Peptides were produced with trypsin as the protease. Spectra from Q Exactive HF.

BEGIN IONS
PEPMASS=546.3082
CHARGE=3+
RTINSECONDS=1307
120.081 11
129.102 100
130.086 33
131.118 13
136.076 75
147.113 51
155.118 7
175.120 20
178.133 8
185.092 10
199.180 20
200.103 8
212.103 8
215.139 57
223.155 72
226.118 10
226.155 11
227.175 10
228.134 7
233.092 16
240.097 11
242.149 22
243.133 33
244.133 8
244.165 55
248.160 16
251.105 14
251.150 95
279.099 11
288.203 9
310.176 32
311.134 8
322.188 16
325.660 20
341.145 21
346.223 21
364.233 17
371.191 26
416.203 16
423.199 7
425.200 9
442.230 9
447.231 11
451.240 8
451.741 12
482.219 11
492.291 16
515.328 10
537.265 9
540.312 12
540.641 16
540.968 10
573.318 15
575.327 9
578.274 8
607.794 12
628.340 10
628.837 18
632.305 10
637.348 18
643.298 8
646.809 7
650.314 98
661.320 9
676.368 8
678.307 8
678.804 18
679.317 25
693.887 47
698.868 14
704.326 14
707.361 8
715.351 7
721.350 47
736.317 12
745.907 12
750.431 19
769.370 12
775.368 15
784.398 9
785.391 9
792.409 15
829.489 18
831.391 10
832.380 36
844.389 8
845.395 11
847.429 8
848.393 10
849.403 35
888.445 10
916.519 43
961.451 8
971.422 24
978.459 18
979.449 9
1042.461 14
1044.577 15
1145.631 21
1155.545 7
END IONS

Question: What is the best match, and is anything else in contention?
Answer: HLIQTQSSARPGLTK (99%)

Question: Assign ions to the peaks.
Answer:
147.113 y1
248.160 y2
829.489 y8
916.519 y9
1044.577 y10
1145.631 y11
573.318 y11^2
637.348 y12^2
693.887 y13^2
750.431 y14^2
251.150 b2
364.233 b3
492.291 b4
745.907 b14^2
129.102 y1-18
130.086 y1-17
628.340 y12-18^2
628.837 y12-17^2
346.223 b3-18
575.327 b5-18
223.155 a2

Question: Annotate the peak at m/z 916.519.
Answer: m/z 916.519 = y9; the last 9 residues (SSARPGLTK), charge 1+.

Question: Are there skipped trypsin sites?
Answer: There are none.